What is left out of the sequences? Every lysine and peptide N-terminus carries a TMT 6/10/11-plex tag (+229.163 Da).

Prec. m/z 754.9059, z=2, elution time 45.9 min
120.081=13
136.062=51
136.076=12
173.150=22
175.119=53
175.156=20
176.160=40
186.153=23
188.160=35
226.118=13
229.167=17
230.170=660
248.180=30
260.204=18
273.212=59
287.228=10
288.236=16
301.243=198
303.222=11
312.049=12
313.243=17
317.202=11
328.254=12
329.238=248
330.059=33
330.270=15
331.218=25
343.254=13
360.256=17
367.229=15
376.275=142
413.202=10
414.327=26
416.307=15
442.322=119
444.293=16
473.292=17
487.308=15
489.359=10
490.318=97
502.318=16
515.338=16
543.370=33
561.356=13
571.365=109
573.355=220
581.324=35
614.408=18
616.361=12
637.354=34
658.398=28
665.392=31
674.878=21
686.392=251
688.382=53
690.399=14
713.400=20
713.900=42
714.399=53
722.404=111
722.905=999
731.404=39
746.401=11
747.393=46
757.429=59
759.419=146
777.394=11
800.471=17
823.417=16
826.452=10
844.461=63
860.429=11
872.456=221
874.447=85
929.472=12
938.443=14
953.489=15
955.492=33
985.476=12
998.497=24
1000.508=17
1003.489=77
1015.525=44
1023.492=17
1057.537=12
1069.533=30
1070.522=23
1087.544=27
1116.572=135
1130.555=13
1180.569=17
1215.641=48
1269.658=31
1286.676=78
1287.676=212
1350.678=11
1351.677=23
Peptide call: VLEDADM[Oxidation]NK
Confidence in the match: 99%
Molecular formula: C58[13C]8H111N13[15N]2O22S | Calculated monoisotopic mass: 1507.7958 Da | Precursor error: +1.0 ppm | Intensity explained: 69% | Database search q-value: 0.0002 | Source protein: Endoplasmic reticulum chaperone BiP (Hsc70-3, P29844) | Residues whose order the peaks leave open: none
Peak identities: 230.170 (whole tag), 301.243 (a1), 329.238 (b1), 376.275 (y1), 414.327 (a2), 442.322 (b2), 473.292 (y2-NH3), 490.318 (y2), 543.370 (a3), 571.365 (b3), 573.355 (y3-CH4SO), 637.354 (y3), 658.398 (a4), 686.392 (b4), 688.382 (y4-CH4SO), 722.905 (precursor-CH4SO 2+), 757.429 (b5), 759.419 (y5-CH4SO), 823.417 (y5), 844.461 (a6), 872.456 (b6), 874.447 (y6-CH4SO), 938.443 (y6), 955.492 (b7-CH4SO), 1003.489 (y7-CH4SO), 1069.533 (b8-CH4SO), 1116.572 (y8-CH4SO), 1180.569 (y8)

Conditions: Derived from Drosophila melanogaster. Sample details: run type: fraction series; strain: w1118; material: thorax (skeletal muscle), male; mixed conditions: age 1 week and 8 weeks; fraction: 9. Digested with trypsin. Precursors were fragmented using HCD; instrument: Orbitrap Fusion.